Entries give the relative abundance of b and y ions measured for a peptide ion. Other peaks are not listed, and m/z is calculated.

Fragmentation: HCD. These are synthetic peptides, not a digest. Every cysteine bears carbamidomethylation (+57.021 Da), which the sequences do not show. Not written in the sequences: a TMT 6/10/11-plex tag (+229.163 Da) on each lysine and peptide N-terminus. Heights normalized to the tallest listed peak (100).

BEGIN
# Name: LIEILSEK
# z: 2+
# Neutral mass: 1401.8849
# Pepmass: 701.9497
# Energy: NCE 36
Peak	Product m/z	RA [%]	annotation
1	343.2543	41	b1+
2	376.2757	100	y1+
3	456.3383	23	b2+
4	505.3183	10	y2+
5	585.3809	40	b3+
6	592.3503	28	y3+
7	698.4650	28	b4+
8	705.4344	26	y4+
9	811.5491	16	b5+
10	818.5185	21	y5+
11	898.5811	6	b6+
12	947.5611	22	y6+
13	1027.6237	9	b7+
14	1060.6451	22	y7+
END

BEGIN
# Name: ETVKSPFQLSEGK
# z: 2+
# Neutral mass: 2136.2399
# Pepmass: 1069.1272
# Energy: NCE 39
Peak	Product m/z	RA [%]	annotation
1	359.2128	71	b1+
2	376.2757	62	y1+
3	433.2972	100	y2+
4	460.2605	94	b2+
5	559.3289	62	b3+
6	562.3398	28	y3+
7	611.3375	6	y9++
8	624.3737	11	b7++
9	649.3718	60	y4+
10	688.4030	11	b8++
11	744.9449	7	b9++
12	762.4559	44	y5+
13	839.5006	9	y11++
14	890.0245	6	y12++
15	890.5145	19	y6+
16	916.5868	98	b4+
17	1003.6188	48	b5+
18	1037.5829	14	y7+
19	1134.6356	61	y8+
20	1221.6677	43	y9+
21	1247.7400	17	b7+
22	1375.7986	22	b8+
23	1488.8827	7	b9+
END

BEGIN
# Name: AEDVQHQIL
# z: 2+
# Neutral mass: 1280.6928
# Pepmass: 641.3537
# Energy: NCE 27
Peak	Product m/z	RA [%]	annotation
1	132.1019	1	y1+
2	373.2445	3	y3+
3	455.2350	15	b6++
4	510.3035	4	y4+
5	519.2643	100	b7++
6	545.2769	5	b3+
7	575.8063	57	b8++
8	644.3453	2	b4+
9	772.4039	8	b5+
10	909.4628	5	b6+
END

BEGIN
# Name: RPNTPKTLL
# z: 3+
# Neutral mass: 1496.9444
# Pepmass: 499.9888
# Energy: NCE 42
Peak	Product m/z	RA [%]	annotation
1	132.1019	27	y1+
2	193.6393	32	b1++
3	245.1860	25	y2+
4	299.1871	21	b3++
5	349.7110	21	b4++
6	386.2713	100	b1+
7	398.2374	16	b5++
8	400.7758	4	y5++
9	483.3241	13	b2+
10	556.8475	8	y8++
11	576.8663	17	b6++
12	597.3670	33	b3+
13	627.3901	15	b7++
14	698.4147	13	b4+
15	703.4915	16	y4+
16	795.4675	18	b5+
17	800.5443	67	y5+
18	901.5920	5	y6+
19	1112.6876	10	y8+
END

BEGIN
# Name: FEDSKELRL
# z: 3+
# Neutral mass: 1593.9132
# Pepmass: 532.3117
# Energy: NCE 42
Peak	Product m/z	RA [%]	annotation
1	132.1019	6	y1+
2	288.2030	100	y2+
3	377.2386	24	b1+
4	401.2871	66	y3+
5	444.2974	2	y5++
6	487.8134	43	y6++
7	506.2812	22	b2+
8	530.3297	4	y4+
9	533.3027	52	b5++
10	545.3269	8	y7++
11	597.8240	79	b6++
12	609.8482	7	y8++
13	621.3082	55	b3+
14	654.3660	22	b7++
15	708.3402	5	b4+
16	1218.6891	1	y8+
END

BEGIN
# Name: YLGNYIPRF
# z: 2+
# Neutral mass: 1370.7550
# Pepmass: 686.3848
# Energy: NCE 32
Peak	Product m/z	RA [%]	annotation
1	166.0863	5	y1+
2	393.2336	45	b1+
3	419.2401	27	y3+
4	506.3176	22	b2+
5	532.3242	7	y4+
6	563.3391	55	b3+
7	603.8453	37	b8++
8	695.3875	7	y5+
9	809.4304	5	y6+
10	840.4453	100	b5+
11	866.4519	38	y7+
12	953.5294	81	b6+
13	979.5359	47	y8+
END

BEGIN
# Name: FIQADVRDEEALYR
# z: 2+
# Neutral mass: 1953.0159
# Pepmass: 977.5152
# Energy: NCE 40
Peak	Product m/z	RA [%]	annotation
1	175.1190	100	y1+
2	338.1823	15	y2+
3	377.2386	90	b1+
4	451.2664	8	y3+
5	490.3227	37	b2+
6	522.3035	48	y4+
7	575.7962	31	y9++
8	618.3813	52	b3+
9	651.3461	26	y5+
10	689.4184	24	b4+
11	780.3887	54	y6+
12	804.4453	98	b5+
13	895.4156	26	y7+
14	903.5137	27	b6+
15	1150.5851	18	y9+
16	1174.6418	11	b8+
END

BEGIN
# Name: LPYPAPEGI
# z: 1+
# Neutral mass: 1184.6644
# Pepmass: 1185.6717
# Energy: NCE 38
Peak	Product m/z	RA [%]	annotation
1	132.1019	2	y1+
2	189.1234	1	y2+
3	318.1660	5	y3+
4	343.2543	100	b1+
5	415.2187	79	y4+
6	440.3070	29	b2+
7	486.2558	9	y5+
8	583.3086	15	y6+
9	603.3704	41	b3+
10	700.4232	3	b4+
11	746.3719	4	y7+
12	771.4603	8	b5+
13	843.4247	2	y8+
END

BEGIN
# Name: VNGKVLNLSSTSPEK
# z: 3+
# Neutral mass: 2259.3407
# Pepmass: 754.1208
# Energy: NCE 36
Peak	Product m/z	RA [%]	annotation
1	301.6892	11	y3++
2	329.2386	28	b1+
3	376.2757	61	y1+
4	429.2841	22	b4++
5	443.2816	11	b2+
6	478.8183	33	b5++
7	505.3183	11	y2+
8	535.3604	39	b6++
9	592.3818	100	b7++
10	602.3711	100	y3+
11	648.9238	44	b8++
12	689.4031	44	y4+
13	692.4398	50	b9++
14	735.9559	28	b10++
15	786.4797	22	b11++
16	790.4508	28	y5+
17	829.9957	22	b12++
18	857.5609	11	b4+
19	877.4828	39	y6+
20	909.5405	6	y13++
21	943.0434	11	b14++
22	956.6293	11	b5+
23	964.5148	50	y7+
24	966.5620	22	y14++
25	1069.7134	6	b6+
26	1077.5989	17	y8+
27	1183.7563	11	b7+
28	1191.6418	17	y9+
29	1296.8403	6	b8+
30	1304.7260	11	y10+
END

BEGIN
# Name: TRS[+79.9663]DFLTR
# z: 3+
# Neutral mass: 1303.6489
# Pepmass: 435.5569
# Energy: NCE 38
Peak	Product m/z	RA [%]	annotation
1	175.1190	100	y1+
2	244.1631	42	b2++
3	268.6632	3	y4++
4	276.1666	58	y2+
5	327.6623	13	b3++
6	331.2179	15	b1+
7	385.1758	30	b4++
8	389.2507	56	y3+
9	458.7100	7	b5++
10	487.3190	5	b2+
11	515.2520	3	b6++
12	536.3191	72	y4+
13	651.3461	13	y5+
END

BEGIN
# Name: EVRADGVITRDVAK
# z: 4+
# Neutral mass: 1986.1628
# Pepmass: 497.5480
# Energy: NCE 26
Peak	Product m/z	RA [%]	annotation
1	307.6948	7	b3++
2	359.2128	30	b1+
3	376.2757	16	y1+
4	400.7268	100	b5++
5	429.2375	3	b6++
6	442.9279	15	b10+++
7	447.3128	20	y2+
8	458.2812	2	b2+
9	459.7821	6	y6++
10	478.7718	4	b7++
11	481.2702	31	b11+++
12	514.2930	3	b12+++
13	516.3242	32	y7++
14	535.3138	11	b8++
15	543.6597	85	y13+++
16	546.3813	12	y3+
17	565.8584	4	y8++
18	585.8376	4	b9++
19	594.3691	93	y9++
20	651.8826	4	y10++
21	661.4082	7	y4+
22	687.4011	5	y11++
END

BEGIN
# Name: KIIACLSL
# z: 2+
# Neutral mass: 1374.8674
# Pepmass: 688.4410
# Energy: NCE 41
Peak	Product m/z	RA [%]	annotation
1	132.1019	9	y1+
2	219.1339	16	y2+
3	442.8203	73	b4++
4	522.8356	100	b5++
5	579.3777	14	b6++
6	587.4281	29	b1+
7	622.8937	8	b7++
8	700.5121	20	b2+
9	813.5963	17	b3+
10	884.6334	18	b4+
11	1044.6639	10	b5+
END

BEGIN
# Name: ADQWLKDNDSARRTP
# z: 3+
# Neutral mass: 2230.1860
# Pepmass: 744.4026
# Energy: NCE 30
Peak	Product m/z	RA [%]	annotation
1	116.0706	7	y1+
2	344.1985	67	y6++
3	416.2343	53	b2+
4	458.7334	100	y8++
5	658.3741	40	b7++
6	687.3896	27	y6+
7	772.9091	53	b9++
8	844.4575	7	y12++
9	908.4868	27	y13++
10	916.4595	7	y8+
11	1315.7411	20	b7+
12	1544.8109	7	b9+
END

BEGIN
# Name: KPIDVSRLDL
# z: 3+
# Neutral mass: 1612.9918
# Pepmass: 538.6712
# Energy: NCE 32
Peak	Product m/z	RA [%]	annotation
1	132.1019	5	y1+
2	247.1288	8	y2+
3	294.2177	100	b1++
4	399.2861	10	b3++
5	456.7996	90	b4++
6	506.3338	15	b5++
7	514.2928	15	y9++
8	549.8498	8	b6++
9	587.4281	18	b1+
10	603.3461	3	y5+
11	702.4145	41	y6+
12	817.4414	13	y7+
13	930.5255	3	y8+
14	1027.5782	41	y9+
END